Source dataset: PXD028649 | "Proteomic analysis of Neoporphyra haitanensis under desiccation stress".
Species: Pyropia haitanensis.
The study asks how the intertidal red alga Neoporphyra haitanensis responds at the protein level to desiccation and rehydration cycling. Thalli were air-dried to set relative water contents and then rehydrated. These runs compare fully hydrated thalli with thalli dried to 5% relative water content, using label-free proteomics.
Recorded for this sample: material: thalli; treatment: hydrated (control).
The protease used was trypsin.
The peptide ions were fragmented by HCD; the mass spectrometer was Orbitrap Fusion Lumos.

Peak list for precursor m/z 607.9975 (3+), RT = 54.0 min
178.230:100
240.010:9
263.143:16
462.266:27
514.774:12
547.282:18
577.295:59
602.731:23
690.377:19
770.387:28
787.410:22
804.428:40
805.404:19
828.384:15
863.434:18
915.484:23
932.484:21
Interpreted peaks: 462.266 y(4), 577.295 y(5) +D, 690.377 y(6) +I, 804.428 y(7) +N, 932.484 y(8) +Q, 514.774 y(9)-NH3^2
Proposed sequence: TATFSIGVLQNIDTSVR [strong, 90%]
Modifications: none
Formula: C79H132N22O27
Calculated mass: 1820.9632 Da
Bond coverage: 5 of 16
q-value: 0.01
Order taken from the database: T1-L9, T14-R17